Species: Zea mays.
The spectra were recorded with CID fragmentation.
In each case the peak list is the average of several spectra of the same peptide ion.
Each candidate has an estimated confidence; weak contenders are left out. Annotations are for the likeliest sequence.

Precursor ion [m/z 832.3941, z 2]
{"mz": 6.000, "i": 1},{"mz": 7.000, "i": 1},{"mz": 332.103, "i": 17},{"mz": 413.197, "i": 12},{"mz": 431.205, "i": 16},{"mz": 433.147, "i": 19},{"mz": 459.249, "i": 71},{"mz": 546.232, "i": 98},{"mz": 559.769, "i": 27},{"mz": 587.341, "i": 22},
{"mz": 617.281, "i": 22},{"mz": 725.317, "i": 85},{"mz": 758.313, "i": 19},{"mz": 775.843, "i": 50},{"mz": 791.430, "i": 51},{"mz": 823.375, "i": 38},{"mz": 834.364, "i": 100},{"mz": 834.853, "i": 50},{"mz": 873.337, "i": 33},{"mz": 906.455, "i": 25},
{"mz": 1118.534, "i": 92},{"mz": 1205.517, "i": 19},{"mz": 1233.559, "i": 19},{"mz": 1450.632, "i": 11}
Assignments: {"459.249": "y5", "587.341": "y6 +K", "791.430": "y8 +GF", "906.455": "y9 +D", "1118.534": "y11 +PD", "559.769": "y11++", "1233.559": "y12 +D", "617.281": "y12++", "725.317": "y14++ +SE", "775.843": "y15++ +T", "431.205": "b4", "546.232": "b5 +D", "758.313": "b7 +PD", "873.337": "b8 +D", "1205.517": "b11 +GFK", "413.197": "b4-H2O", "823.375": "precursor-H2O++", "332.103": "int. SED", "433.147": "int. TSED"}
Possible peptides:
  ITSEDPDDGFKPTGGK | very high
Chemical formula: C71H110N18O28
Share of listed intensity explained: 82%
Backbone bonds with an ion: 8 of 15